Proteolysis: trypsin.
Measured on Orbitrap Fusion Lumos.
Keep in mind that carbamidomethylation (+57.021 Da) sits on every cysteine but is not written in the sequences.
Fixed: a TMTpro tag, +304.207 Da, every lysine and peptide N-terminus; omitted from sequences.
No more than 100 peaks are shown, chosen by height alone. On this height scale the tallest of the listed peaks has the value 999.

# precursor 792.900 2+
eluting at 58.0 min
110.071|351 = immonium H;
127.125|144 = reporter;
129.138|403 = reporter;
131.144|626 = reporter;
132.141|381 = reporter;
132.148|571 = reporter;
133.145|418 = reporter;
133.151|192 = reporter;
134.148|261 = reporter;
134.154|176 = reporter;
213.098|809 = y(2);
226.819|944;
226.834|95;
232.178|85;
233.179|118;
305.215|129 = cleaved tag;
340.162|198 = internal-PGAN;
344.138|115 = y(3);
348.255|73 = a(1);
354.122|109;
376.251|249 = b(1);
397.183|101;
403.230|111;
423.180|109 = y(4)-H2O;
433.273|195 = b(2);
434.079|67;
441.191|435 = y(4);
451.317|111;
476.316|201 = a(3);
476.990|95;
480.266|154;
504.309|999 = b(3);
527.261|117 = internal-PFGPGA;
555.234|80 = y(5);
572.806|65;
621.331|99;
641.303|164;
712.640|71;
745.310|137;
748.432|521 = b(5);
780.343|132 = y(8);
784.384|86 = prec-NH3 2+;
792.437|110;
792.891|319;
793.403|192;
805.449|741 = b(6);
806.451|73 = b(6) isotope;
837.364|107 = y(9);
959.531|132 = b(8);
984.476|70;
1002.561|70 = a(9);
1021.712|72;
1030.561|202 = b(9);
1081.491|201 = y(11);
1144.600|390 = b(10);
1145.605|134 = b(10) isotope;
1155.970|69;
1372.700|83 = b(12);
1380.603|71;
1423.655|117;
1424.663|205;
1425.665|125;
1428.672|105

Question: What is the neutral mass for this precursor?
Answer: With 1.00728 as the proton mass, (m/z − 1.00728) × 2 = 1583.785 Da.

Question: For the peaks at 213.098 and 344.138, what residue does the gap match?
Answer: That is a gap of 131.040, so it matches methionine (M) (residue mass 131.040).

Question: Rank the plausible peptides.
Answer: AGAPFGPGANPMHG
ID confidence: 99%